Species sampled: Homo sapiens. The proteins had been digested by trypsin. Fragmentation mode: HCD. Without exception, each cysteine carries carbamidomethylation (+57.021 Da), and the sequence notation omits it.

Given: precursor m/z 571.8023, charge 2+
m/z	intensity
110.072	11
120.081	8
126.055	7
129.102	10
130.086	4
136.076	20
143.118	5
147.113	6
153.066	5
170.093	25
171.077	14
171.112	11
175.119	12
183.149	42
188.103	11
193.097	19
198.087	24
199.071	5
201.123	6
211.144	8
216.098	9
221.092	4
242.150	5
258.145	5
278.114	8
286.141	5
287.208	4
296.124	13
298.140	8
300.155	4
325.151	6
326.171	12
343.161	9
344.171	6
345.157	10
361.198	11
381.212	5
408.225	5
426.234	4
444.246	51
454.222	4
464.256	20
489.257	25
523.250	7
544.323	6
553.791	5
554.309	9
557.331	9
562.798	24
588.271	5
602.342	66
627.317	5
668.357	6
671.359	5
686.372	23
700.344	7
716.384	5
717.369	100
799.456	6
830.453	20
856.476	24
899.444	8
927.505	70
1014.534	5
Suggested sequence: QSPIN[+0.9840]IQWR
Certainty: 99%
Mods: deamidation on N5; Theoretical neutral mass: 1141.5880 Da; Precursor error: +1.8 ppm; Cleavages seen: 8 of 8; Protein: Carbonic anhydrase 5A, mitochondrial (CA5A, P35218); Organism: Homo sapiens; Precursor neutral mass: 1141.590 Da; Residues the ladder does not order: none
Matched peaks:
175.12: y1
361.20: y2
489.26: y3
602.34: y4
717.37: y5
830.45: y6
927.51: y7
464.26: y7²⁺
1014.53: y8
216.10: b2
426.23: b4
344.17: y2-NH3
700.34: y5-NH3
198.09: b2-H2O
199.07: b2-NH3
296.12: b3-NH3
408.23: b4-H2O
523.25: b5-H2O
188.10: a2
562.80: parent-H2O²⁺
183.15: int(PI-CO)
211.14: int(PI)
242.15: int(IQ)
326.17: int(PIN[+0.9840])